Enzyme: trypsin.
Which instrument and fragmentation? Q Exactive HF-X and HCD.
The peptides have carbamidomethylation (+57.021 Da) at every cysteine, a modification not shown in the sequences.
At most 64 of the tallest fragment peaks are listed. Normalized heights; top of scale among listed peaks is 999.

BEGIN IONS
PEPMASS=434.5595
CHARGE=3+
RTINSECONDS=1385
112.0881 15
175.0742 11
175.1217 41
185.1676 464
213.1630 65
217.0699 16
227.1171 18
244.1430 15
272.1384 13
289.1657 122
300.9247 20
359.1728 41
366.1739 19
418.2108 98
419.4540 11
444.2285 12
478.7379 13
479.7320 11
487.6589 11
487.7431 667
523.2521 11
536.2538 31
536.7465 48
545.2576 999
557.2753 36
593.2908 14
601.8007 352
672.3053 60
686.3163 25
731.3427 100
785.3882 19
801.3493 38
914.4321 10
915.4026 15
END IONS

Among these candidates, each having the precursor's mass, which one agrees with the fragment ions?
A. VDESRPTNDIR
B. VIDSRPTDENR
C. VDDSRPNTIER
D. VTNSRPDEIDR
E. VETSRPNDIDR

VIDSRPTDENR (B). Per candidate, the matched b and y ions number 3 for A, 10 for B, 2 for C, 2 for D and 2 for E.

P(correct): 0.99
Interpreted peaks: 545.2576 y9(2+); 487.7431 y8(2+); 185.1676 a2; 601.8007 y10(2+); 289.1657 y2; 731.3427 y6; 418.2108 y3; 213.1630 b2; 536.7465 y9-NH3(2+); 359.1728 int. DSR; 175.1217 y1; 536.2538 y9-H2O(2+); 366.1739 y6(2+); 244.1430 int. SR; 112.0881 immonium R-NH3; 593.2908 y10-NH3(2+); 272.1384 y2-NH3; 478.7379 y8-H2O(2+); 444.2285 y7(2+)